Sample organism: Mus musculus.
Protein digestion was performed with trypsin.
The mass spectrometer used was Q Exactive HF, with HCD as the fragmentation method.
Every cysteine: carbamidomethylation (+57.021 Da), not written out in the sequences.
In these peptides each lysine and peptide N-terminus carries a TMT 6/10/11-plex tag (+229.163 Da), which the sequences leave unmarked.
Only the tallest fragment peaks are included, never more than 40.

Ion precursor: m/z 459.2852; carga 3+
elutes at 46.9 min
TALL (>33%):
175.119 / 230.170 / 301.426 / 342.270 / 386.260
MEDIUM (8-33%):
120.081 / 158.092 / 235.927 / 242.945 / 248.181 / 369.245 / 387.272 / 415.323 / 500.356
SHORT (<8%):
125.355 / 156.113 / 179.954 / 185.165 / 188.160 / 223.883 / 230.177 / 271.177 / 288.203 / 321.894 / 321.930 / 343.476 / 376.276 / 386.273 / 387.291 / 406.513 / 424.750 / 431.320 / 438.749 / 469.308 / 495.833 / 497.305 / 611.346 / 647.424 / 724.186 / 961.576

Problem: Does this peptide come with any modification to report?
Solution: None to report.

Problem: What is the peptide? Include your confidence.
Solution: RQNTFLVLR
Estimated probability: 99%

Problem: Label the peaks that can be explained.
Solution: {"175.119": "y1", "288.203": "y2", "387.272": "y3", "500.356": "y4", "647.424": "y5", "386.273": "b1", "438.749": "b5++", "158.092": "y1-NH3", "271.177": "y2-NH3", "497.305": "b2-NH3", "611.346": "b3-NH3", "120.081": "immonium F", "230.170": "tag ion"}

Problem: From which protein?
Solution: Aspartate--tRNA ligase, mitochondrial (Dars2, Q8BIP0), residues 75 to 83.